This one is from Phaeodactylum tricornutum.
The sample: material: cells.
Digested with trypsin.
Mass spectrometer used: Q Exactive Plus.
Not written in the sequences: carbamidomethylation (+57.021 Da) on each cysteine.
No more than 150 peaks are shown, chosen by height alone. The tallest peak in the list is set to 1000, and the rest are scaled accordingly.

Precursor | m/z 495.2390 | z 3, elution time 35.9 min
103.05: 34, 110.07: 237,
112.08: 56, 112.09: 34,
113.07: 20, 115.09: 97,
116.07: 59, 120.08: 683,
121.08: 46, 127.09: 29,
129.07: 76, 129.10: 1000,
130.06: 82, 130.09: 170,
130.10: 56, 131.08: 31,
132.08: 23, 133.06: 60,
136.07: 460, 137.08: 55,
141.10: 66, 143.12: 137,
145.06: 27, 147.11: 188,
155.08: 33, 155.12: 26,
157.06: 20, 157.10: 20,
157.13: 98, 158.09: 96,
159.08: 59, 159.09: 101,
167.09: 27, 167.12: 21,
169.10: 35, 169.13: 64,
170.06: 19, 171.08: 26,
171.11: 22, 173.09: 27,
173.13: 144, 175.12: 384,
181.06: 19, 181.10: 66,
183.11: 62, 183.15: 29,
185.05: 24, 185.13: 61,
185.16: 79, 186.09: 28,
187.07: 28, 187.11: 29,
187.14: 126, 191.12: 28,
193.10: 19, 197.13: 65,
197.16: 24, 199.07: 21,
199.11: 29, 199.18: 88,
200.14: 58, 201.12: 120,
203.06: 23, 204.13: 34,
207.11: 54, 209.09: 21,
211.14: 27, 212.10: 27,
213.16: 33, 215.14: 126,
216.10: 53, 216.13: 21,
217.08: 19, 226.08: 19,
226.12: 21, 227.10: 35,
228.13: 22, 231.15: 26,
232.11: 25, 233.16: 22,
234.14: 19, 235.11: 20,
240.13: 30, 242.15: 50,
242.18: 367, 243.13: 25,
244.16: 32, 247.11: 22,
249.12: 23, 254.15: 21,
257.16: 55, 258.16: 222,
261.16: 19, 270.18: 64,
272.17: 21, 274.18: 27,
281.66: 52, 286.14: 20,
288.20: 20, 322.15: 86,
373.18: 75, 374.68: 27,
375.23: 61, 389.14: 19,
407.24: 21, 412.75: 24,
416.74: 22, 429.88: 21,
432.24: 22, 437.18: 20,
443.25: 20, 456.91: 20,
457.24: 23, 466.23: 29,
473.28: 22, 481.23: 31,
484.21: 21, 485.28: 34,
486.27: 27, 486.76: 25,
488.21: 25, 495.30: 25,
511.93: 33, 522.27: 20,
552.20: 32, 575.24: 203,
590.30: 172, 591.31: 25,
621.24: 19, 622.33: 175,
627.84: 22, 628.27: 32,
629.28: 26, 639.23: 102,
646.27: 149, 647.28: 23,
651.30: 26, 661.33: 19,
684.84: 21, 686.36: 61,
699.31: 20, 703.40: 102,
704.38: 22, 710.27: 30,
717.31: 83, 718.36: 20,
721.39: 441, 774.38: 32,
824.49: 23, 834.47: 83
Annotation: 175.12 (y1); 322.15 (y2); 437.18 (y3); 552.20 (y4); 639.23 (y5); 710.27 (y6); 257.16 (b2); 590.30 (b4); 703.40 (b5); 158.09 (y1-NH3); 258.16 (y2-CH4SO); 373.18 (y3-CH4SO); 488.21 (y4-CH4SO); 575.24 (y5-CH4SO); 621.24 (y5-H2O); 646.27 (y6-CH4SO); 717.31 (y7-CH4SO); 240.13 (b2-NH3); 120.08 (b2-H2O++); 686.36 (b5-NH3); 112.09 (immonium R-NH3); 159.09 (immonium W); 591.31 (b4 iso1); 647.28 (y6-CH4SO iso1)
Likeliest peptide: KQWFLAASDDM(+15.99)R
Estimated probability: 99%
Formula: C65H98N18O20S
Error: +1.8 ppm
Explained intensity: 27%
Backbone bonds with an ion: 9 of 11
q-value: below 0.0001
Protein: Beta'-coat protein (PTTT1_LOCUS12462, A0A8J9X1M2)
Protein positions: 68-79
Species: Phaeodactylum tricornutum
Neutral mass: 1482.695 Da
Order not shown by the fragments: K1-Q2, W3-F4